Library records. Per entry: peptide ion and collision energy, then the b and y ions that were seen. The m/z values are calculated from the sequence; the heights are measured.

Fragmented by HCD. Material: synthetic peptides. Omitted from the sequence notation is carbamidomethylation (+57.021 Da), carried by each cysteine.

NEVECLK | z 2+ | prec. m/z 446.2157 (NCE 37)
(147.113, 5297) (y1)
(244.093, 2800) (b2)
(260.197, 5097) (y2)
(343.161, 500) (b3)
(420.228, 7299) (y3)
(549.270, 9999) (y4)
(648.339, 4699) (y5)
(777.381, 600) (y6)

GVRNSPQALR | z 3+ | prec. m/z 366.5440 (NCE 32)
(157.097, 1000) (b2)
(175.119, 9198) (y1)
(257.640, 700) (b5++)
(288.203, 2300) (y2)
(292.679, 1000) (y5++)
(306.167, 600) (b6++)
(313.198, 2300) (b3)
(359.240, 9999) (y3)
(427.241, 3100) (b4)
(471.267, 3798) (y8++)
(487.299, 6401) (y4)
(514.273, 7797) (b5)
(584.352, 1700) (y5)
(611.326, 200) (b6)
(739.385, 200) (b7)

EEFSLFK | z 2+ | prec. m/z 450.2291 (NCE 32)
(147.113, 4699) (y1)
(259.092, 800) (b2)
(294.181, 9999) (y2)
(321.186, 1000) (y5++)
(407.265, 3701) (y3)
(494.297, 9701) (y4)
(641.366, 6401) (y5)
(770.408, 600) (y6)

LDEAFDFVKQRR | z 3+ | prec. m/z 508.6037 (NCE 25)
(175.119, 100) (y1)
(229.118, 3000) (b2)
(358.161, 500) (b3)
(417.259, 1000) (y6++)
(429.198, 200) (b4)
(474.772, 600) (y7++)
(548.307, 2500) (y8++)
(583.825, 3300) (y9++)
(648.346, 9999) (y10++)
(705.860, 9101) (y11++)

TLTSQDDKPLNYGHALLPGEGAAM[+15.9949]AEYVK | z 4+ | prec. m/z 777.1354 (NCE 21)
(147.113, 1831) (y1)
(215.139, 1549) (b2)
(246.181, 704) (y2)
(316.187, 282) (b3)
(378.683, 845) (y6++)
(409.245, 986) (y3)
(414.202, 3381) (y7++)
(449.721, 1267) (y8++)
(478.231, 2956) (y9++)
(538.287, 1127) (y4)
(542.753, 423) (y10++)
(585.628, 141) (b16+++)
(609.324, 2534) (y5)
(619.790, 4226) (y12++)
(623.323, 563) (b17+++)
(646.304, 282) (b6)
(655.674, 282) (b18+++)
(674.681, 423) (b19+++)
(676.332, 282) (y13++)
(717.695, 986) (b20+++)
(736.703, 2956) (b21+++)
(756.360, 4084) (y6)
(760.382, 1831) (b22+++)
(768.392, 563) (y15++)
(784.061, 1127) (b23+++)
(821.397, 282) (b15++)
(827.397, 6196) (y7)
(833.072, 845) (b24+++)
(856.751, 423) (b25+++)
(865.433, 141) (y17++)
(877.939, 1691) (b16++)
(898.434, 845) (y8)
(899.766, 704) (b26+++)
(930.785, 282) (y26+++)
(934.481, 9999) (b17++)
(946.964, 141) (y18++)
(954.120, 282) (b27+++)
(955.455, 2113) (y9)
(964.468, 1691) (y27+++)
(987.143, 282) (b28+++)
(1011.518, 1127) (b19++)
(1076.039, 2113) (b20++)
(1104.550, 3381) (b21++)
(1140.069, 1691) (b22++)
(1141.519, 704) (y11)
(1175.587, 563) (b23++)
(1238.572, 563) (y12)

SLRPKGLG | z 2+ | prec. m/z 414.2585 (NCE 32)
(189.123, 3300) (y2)
(201.123, 1300) (b2)
(246.145, 500) (y3)
(291.690, 300) (b5++)
(314.200, 300) (y6++)
(320.200, 3200) (b6++)
(357.224, 7001) (b3)
(370.742, 600) (y7++)
(374.240, 500) (y4)
(376.742, 3701) (b7++)
(454.277, 400) (b4)
(471.293, 6298) (y5)
(582.372, 7201) (b5)
(627.394, 3601) (y6)
(639.394, 9999) (b6)
(740.478, 600) (y7)
(752.478, 200) (b7)

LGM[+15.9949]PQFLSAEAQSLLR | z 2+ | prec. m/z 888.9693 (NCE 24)
(171.113, 300) (b2)
(175.119, 700) (y1)
(288.203, 600) (y2)
(318.148, 3501) (b3)
(401.287, 300) (y3)
(415.201, 100) (b4)
(488.319, 900) (y4)
(543.260, 1100) (b5)
(616.378, 500) (y5)
(687.415, 1300) (y6)
(690.328, 1600) (b6)
(730.399, 9999) (y13++)
(803.412, 1800) (b7)
(803.917, 1500) (y14++)
(816.457, 1400) (y7)
(832.427, 200) (y15++)
(887.495, 2099) (y8)
(890.444, 400) (b8)
(961.481, 300) (b9)
(974.527, 6201) (y9)
(1087.611, 3300) (y10)
(1090.524, 300) (b10)
(1161.561, 200) (b11)
(1234.679, 2400) (y11)
(1289.620, 300) (b12)
(1362.738, 300) (y12)
(1459.790, 5898) (y13)

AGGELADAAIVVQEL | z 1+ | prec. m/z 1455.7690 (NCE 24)
(389.203, 300) (y3)
(428.214, 300) (b5)
(488.271, 200) (y4)
(499.251, 400) (b6)
(587.340, 300) (y5)
(614.278, 700) (b7)
(685.315, 1899) (b8)
(700.424, 700) (y6)
(756.352, 5800) (b9)
(771.461, 600) (y7)
(842.498, 400) (y8)
(869.436, 9301) (b10)
(957.525, 300) (y9)
(968.505, 9999) (b11)
(1028.562, 200) (y10)
(1067.573, 6498) (b12)
(1195.632, 2400) (b13)
(1324.674, 3899) (b14)

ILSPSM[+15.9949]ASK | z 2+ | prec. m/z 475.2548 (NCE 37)
(147.113, 984) (y1)
(227.175, 9018) (b2)
(234.145, 2458) (y2)
(305.182, 2788) (y3)
(314.207, 1147) (b3)
(318.655, 4589) (y6++)
(362.171, 328) (y7++)
(452.217, 2131) (y4)
(539.249, 3769) (y5)
(636.302, 6884) (y6)
(723.334, 9999) (y7)
(836.418, 1803) (y8)

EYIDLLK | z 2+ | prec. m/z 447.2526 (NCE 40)
(147.113, 9999) (y1)
(260.197, 8900) (y2)
(293.113, 300) (b2)
(373.281, 3701) (y3)
(488.308, 7499) (y4)
(601.392, 3300) (y5)
(764.455, 300) (y6)

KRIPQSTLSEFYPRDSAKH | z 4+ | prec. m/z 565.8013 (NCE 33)
(156.077, 9999) (y1)
(248.174, 400) (b4++)
(284.172, 300) (y2)
(285.203, 300) (b2)
(312.203, 200) (b5++)
(355.719, 300) (b6++)
(398.287, 200) (b3)
(405.714, 200) (y7++)
(406.243, 400) (b7++)
(442.241, 100) (y4)
(462.785, 200) (b8++)
(487.246, 200) (y8++)
(495.340, 100) (b4)
(560.780, 600) (y9++)
(570.822, 200) (b10++)
(623.399, 500) (b5)
(625.302, 400) (y10++)
(668.818, 1700) (y11++)
(702.376, 100) (b18+++)
(710.431, 200) (b6)
(725.360, 600) (y12++)
(775.884, 200) (y13++)
(810.422, 600) (y7)
(819.400, 400) (y14++)
(973.485, 200) (y8)
(989.013, 100) (b17++)
(1120.553, 100) (y9)